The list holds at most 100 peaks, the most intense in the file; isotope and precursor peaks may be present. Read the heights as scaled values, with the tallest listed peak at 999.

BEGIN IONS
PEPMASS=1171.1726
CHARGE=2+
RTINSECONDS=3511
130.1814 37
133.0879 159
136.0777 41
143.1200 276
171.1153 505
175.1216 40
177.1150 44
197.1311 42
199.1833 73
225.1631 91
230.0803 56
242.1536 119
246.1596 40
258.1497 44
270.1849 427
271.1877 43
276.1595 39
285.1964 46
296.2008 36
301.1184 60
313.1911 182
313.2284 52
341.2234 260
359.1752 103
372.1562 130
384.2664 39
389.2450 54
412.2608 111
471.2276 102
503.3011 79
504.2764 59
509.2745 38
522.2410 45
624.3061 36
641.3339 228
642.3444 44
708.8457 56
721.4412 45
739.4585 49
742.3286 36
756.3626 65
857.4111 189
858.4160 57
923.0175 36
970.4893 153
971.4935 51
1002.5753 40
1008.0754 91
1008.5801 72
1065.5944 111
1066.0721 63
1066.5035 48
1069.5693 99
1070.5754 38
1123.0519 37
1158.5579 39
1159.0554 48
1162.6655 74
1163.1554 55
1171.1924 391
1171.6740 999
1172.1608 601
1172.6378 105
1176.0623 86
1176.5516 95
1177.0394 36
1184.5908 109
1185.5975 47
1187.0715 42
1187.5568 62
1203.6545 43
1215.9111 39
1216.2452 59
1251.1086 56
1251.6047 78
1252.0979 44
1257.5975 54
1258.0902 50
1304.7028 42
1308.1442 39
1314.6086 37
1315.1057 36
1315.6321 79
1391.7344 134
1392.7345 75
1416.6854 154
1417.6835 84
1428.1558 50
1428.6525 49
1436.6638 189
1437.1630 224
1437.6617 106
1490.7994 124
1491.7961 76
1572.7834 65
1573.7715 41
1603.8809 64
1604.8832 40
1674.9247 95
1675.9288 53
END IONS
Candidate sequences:
1. VLNGLGIAIVSTSNGLLTDKEAR, good, 90%
Modified residues: none
Molecular formula: C101H177N29O34
Monoisotopic mass: 2340.3013 Da
Precursor error: +12.5 ppm
Intensity explained: 12%
Cleavages seen: 12 of 22
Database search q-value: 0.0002
Protein: Small ribosomal subunit protein uS8 (rpsH, A0A1D2LJB2)
Protein positions: 97-119
Observed mass: 2340.331 Da
Order not shown by the fragments: V1-N3, G4-L5, G6-I7, S13-N14, G15-D19, K20-E21
Annotated peaks:
175.1216	y1
246.1596	y2
503.3011	y4
1002.5753	y9
1203.6545	y11
1304.7028	y12
1391.7344	y13
1490.7994	y14
1603.8809	y15
1674.9247	y16
923.0175	y18²⁺
1008.0754	y20²⁺
721.4412	b8-NH3
1162.6655	precursor-NH3²⁺
1008.5801	y20²⁺ isotope
1392.7345	y13 isotope
1491.7961	y14 isotope
1604.8832	y15 isotope
1675.9288	y16 isotope
Likely interfering peptide: AVVAANDPFNYGYLDNSEGVTMDVITDHDIEK/3 at m/z 1171.56, with b2 171.1153, b3 270.1849, y2 276.1595, b4 341.2234, y3 389.2450, b5 412.2608, y4 504.2764, b7 641.3339, y6 756.3626, y7 857.4111, y9 1069.5693, y10 1184.5908, y11 1315.6321, y12 1416.6854, y14 1572.7834

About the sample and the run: Digestion of the proteins employed trypsin. The fragmentation method was HCD, and the measurements were made on Q Exactive HF-X.